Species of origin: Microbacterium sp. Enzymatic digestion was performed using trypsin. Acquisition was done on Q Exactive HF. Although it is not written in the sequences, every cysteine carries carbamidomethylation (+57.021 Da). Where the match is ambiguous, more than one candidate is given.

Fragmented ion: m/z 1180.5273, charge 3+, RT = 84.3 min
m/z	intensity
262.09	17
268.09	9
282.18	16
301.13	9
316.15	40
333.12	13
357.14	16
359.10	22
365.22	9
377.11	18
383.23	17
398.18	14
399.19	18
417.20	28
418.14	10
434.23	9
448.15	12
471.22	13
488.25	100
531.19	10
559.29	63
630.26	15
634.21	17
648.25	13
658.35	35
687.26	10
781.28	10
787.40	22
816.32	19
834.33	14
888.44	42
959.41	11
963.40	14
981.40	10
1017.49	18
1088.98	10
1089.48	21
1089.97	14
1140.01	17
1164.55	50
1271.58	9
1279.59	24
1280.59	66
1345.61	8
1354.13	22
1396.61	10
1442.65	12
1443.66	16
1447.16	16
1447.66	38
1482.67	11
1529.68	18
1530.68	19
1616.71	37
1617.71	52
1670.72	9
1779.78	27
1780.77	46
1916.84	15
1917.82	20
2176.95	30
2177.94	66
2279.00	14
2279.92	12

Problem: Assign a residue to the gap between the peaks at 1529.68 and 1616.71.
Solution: Peak-to-peak difference 87.03; matches serine (S), residue mass 87.03.

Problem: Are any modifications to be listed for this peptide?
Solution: No modifications to list.

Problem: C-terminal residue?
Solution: Residue: arginine (R).

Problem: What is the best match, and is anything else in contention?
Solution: TVDTCAGEFPALTPYHYSSYDFETEVAPSER
Certainty: near certain
Other possibilities: n/a

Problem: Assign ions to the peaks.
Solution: 262.09 TC internal; 282.18 PAL internal; 301.13 YH internal; 316.15 b3; 333.12 TCA internal; 359.10 DTC-H2O internal; 377.11 DTC internal; 383.23 PALT internal; 398.18 PYH internal; 399.19 b4-H2O; 417.20 b4; 418.14 CAGE internal; 448.15 DTCA internal; 471.22 y4-NH3; 488.25 y4; 559.29 y5; 630.26 b6-H2O; 658.35 y6; 787.40 y7; 816.32 b8-H2O; 834.33 b8; 888.44 y8; 963.40 b9-H2O; 981.40 b9; 1017.49 y9; 1088.98 y18 2+; 1089.48 y18 2+ isotope; 1164.55 y10; 1271.58 y22-NH3 2+; 1279.59 y11; 1345.61 b13-H2O; 1442.65 y12; 1443.66 y12 isotope; 1529.68 y13; 1530.68 y13 isotope; 1616.71 y14; 1617.71 y14 isotope; 1779.78 y15; 1780.77 y15 isotope; 1916.84 y16; 2176.95 y18; 2177.94 y18 isotope

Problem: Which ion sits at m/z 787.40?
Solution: The signal at m/z 787.40 corresponds to y7, namely the last 7 residues (EVAPSER), charge 1+.

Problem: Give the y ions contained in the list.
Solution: y4, y5, y6, y7, y8, y9, y10, y11, y12, y13, y14, y15, y16 and y18.

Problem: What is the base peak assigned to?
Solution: The peak at m/z 488.25 comes from y4, that is, the last 4 residues (PSER), charge 1+.

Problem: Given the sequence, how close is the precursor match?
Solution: The mass error is +2.5 ppm, as the calculated m/z is 1180.5243.